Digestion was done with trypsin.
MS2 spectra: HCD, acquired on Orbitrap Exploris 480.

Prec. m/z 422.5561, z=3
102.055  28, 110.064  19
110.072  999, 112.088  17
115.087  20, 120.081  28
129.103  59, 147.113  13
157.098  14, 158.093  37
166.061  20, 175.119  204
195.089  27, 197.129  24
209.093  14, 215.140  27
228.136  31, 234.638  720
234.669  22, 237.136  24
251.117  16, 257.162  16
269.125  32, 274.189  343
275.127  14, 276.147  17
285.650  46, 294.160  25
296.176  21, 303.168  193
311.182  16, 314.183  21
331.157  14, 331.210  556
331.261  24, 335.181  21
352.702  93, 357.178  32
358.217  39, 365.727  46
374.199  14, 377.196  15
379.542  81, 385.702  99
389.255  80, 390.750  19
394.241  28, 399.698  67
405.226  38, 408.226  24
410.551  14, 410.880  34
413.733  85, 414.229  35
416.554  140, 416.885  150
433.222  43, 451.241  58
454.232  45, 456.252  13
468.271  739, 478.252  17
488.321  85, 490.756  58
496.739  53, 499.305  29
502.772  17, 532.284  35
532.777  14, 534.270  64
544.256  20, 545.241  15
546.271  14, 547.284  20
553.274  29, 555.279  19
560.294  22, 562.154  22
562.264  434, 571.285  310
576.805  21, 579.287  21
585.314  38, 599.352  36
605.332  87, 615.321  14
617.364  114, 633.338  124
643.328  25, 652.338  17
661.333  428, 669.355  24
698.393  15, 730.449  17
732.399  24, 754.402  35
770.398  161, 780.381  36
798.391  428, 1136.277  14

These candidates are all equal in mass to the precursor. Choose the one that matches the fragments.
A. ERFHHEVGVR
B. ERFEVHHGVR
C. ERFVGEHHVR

Answer: B
Match counts for b and y ions: 7 for A, 16 for B and 7 for C.

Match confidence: very high, 99%
What each peak is: a1 102.055; immonium H 110.072; immonium R-17 112.088; immonium F 120.081; GV-28 internal 129.103; GV internal 157.098; y1-17 158.093; y1 175.119; HG internal 195.089; y4^2 234.638; VH internal 237.136; y2-17 257.162; b2-17 269.125; y2 274.189; HH internal 275.127; HGV internal 294.160; y5^2 303.168; y3-17 314.183; y3 331.210; y6^2 352.702; y9^3 379.542; b6^2 399.698; a3 405.226; prec-18^3 416.554; prec-17^3 416.885; b3 433.222; y4-17 451.241; y4 468.271; y8^2 490.756; b8^2 496.739; a4 534.270; b4-18 544.256; b4-17 545.241; b9^2 546.271; y9-17^2 560.294; b4 562.264; y5 605.332; a5 633.338; b5-18 643.328; b5 661.333; a6 770.398; b6-18 780.381; b6 798.391